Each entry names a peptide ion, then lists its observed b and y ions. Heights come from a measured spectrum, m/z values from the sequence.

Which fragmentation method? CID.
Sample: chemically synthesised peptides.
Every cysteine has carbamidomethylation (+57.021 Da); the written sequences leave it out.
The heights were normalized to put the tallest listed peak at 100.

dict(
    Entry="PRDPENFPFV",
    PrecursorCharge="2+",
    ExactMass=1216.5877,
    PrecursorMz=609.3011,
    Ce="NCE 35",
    ions={254.161: (3, "b2"), 265.155: (6, "y2"), 355.167: (11, "b6++"), 362.207: (51, "y3"), 369.188: (5, "b3"), 428.701: (3, "b7++"), 466.241: (1, "b4"), 477.227: (27, "b8++"), 509.276: (16, "y4"), 550.762: (56, "b9++"), 560.775: (5, "y9++"), 595.283: (8, "b5"), 709.326: (17, "b6"), 849.414: (4, "y7"), 856.395: (100, "b7"), 964.441: (3, "y8"), 1100.516: (3, "b9")}
)

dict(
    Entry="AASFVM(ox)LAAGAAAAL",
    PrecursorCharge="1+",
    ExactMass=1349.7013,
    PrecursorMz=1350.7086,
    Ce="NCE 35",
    ions={615.346: (2, "y8"), 728.430: (1, "y9"), 736.370: (3, "b7"), 807.407: (6, "b8"), 875.466: (2, "y10"), 878.444: (9, "b9"), 935.466: (11, "b10"), 1006.503: (30, "b11"), 1077.540: (43, "b12"), 1148.577: (73, "b13"), 1219.614: (100, "b14")}
)

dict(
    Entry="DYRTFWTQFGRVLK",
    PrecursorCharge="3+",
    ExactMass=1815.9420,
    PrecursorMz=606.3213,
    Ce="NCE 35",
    ions={342.161: (1, "b5++"), 360.232: (2, "y6++"), 424.261: (2, "y7++"), 435.199: (2, "b3"), 474.785: (7, "y8++"), 485.725: (2, "b7++"), 536.246: (3, "b4"), 549.754: (6, "b8++"), 567.825: (100, "y9++"), 572.388: (11, "y5"), 623.288: (1, "b9++"), 683.315: (6, "b5"), 691.883: (2, "y11++"), 719.456: (16, "y6"), 729.849: (5, "b11++"), 769.933: (2, "y12++"), 779.383: (12, "b12++"), 835.926: (33, "b13++"), 847.515: (5, "y7"), 869.394: (6, "b6"), 948.562: (2, "y8"), 970.442: (2, "b7"), 1098.500: (2, "b8")}
)

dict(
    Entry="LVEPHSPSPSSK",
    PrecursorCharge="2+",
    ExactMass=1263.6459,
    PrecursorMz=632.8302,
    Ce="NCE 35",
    ions={213.160: (15, "b2"), 234.145: (2, "y2"), 321.177: (1, "y3"), 342.202: (10, "b3"), 413.706: (34, "y8++"), 418.230: (19, "y4"), 462.233: (80, "y9++"), 505.262: (3, "y5"), 526.754: (20, "y10++"), 576.314: (19, "b5"), 602.314: (42, "y6"), 663.346: (13, "b6"), 689.346: (43, "y7"), 760.399: (1, "b7"), 826.405: (10, "y8"), 847.431: (8, "b8"), 923.458: (100, "y9"), 1031.516: (3, "b10"), 1052.501: (18, "y10"), 1118.548: (3, "b11")}
)

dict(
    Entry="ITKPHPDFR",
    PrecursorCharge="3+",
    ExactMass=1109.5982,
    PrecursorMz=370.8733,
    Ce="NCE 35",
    ions={215.139: (7, "b2"), 267.637: (82, "y4++"), 289.176: (5, "b5++"), 322.187: (32, "y2"), 336.167: (2, "y5++"), 384.693: (20, "y6++"), 395.216: (11, "b7++"), 437.214: (4, "y3"), 440.287: (1, "b4"), 448.741: (31, "y7++"), 499.264: (100, "y8++"), 534.267: (15, "y4"), 577.346: (21, "b5"), 671.326: (2, "y5"), 768.379: (11, "y6")}
)

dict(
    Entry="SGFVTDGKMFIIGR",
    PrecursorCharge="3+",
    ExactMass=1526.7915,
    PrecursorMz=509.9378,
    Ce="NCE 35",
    ions={173.116: (1, "y3++"), 175.119: (14, "y1"), 229.658: (5, "y4++"), 232.140: (12, "y2"), 292.129: (29, "b3"), 303.192: (5, "y5++"), 345.224: (44, "y3"), 368.712: (2, "y6++"), 391.198: (24, "b4"), 396.698: (8, "b8++"), 432.760: (5, "y7++"), 458.309: (46, "y4"), 461.271: (20, "y8++"), 462.218: (69, "b9++"), 492.245: (69, "b5"), 518.784: (13, "y9++"), 535.752: (18, "b10++"), 569.308: (100, "y10++"), 592.294: (25, "b11++"), 605.377: (14, "y5"), 607.272: (7, "b6"), 618.842: (92, "y11++"), 648.836: (10, "b12++"), 664.294: (7, "b7"), 677.347: (6, "b13++"), 692.376: (53, "y12++"), 720.887: (11, "y13++"), 736.417: (31, "y6"), 792.389: (9, "b8"), 921.534: (2, "y8"), 923.429: (8, "b9"), 1070.498: (5, "b10"), 1183.582: (2, "b11")}
)

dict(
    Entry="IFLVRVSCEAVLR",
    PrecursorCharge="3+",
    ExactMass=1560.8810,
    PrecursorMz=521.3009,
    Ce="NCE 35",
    ions={261.160: (13, "b2"), 374.244: (3, "b3"), 387.271: (2, "y3"), 408.261: (1, "b7++"), 458.309: (2, "y4"), 545.295: (2, "y9++"), 552.797: (1, "b9++"), 587.351: (2, "y5"), 588.316: (2, "b10++"), 594.830: (9, "y10++"), 651.372: (100, "y11++"), 724.906: (15, "y12++")}
)

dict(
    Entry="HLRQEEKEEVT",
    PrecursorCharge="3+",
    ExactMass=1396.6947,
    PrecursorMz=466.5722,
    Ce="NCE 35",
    ions={219.134: (2, "y2"), 251.150: (4, "b2"), 332.680: (3, "b5++"), 397.201: (5, "b6++"), 432.203: (10, "y7++"), 461.249: (23, "b7++"), 525.770: (13, "b8++"), 574.283: (11, "y9++"), 590.291: (42, "b9++"), 630.825: (18, "y10++"), 639.826: (100, "b10++"), 734.357: (1, "y6"), 793.395: (4, "b6")}
)